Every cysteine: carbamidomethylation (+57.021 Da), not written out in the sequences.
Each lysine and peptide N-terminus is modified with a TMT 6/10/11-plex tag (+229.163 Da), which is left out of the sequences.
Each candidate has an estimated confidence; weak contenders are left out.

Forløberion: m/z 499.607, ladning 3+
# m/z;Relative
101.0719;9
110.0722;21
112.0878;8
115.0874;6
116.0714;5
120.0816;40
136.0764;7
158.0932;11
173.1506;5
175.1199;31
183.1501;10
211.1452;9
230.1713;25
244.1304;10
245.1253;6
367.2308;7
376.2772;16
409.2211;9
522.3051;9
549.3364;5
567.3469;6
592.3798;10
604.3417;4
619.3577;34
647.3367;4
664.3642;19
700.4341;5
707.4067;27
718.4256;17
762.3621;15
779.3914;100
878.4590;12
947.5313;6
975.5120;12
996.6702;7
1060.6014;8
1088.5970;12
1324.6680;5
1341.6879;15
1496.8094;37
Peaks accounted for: b4 779.3914 | imm F 120.0816 | parent 1496.8094 | y5 619.3577 | y1 175.1199 | whole tag 230.1713 | b3 664.3642 | y6 718.4256 | b4-NH3 762.3621 | b5 878.4590 | b7 1088.5970 | b6 975.5120 | y1-NH3 158.0932 | int PL-CO 183.1501 | y3 409.2211 | int PL 211.1452 | y4 522.3051 | a7 1060.6014 | imm R-NH3 112.0878 | imm Y 136.0764 | y2-NH3 245.1253 | b2 549.3364 | b3-NH3 647.3367
Candidate peptides:
#1 YRDDVPLFSR [0.99]
Share of listed intensity explained: 73% | Bonds covered: 7 of 9 | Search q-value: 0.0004 | Protein: Ribonuclease E (cafA2, Q0K8K8) | Residues: 257-266 | Order not shown by the fragments: Y1-R2, F8-S9

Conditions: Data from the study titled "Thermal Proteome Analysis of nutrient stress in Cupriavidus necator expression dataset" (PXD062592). Material from Cupriavidus necator H16 was analysed. Sample conditions: strain: H16; material: cells. The sample was digested using trypsin. These spectra were measured on Q Exactive. Fragments with a clear isotope pattern were recalculated as singly charged ions.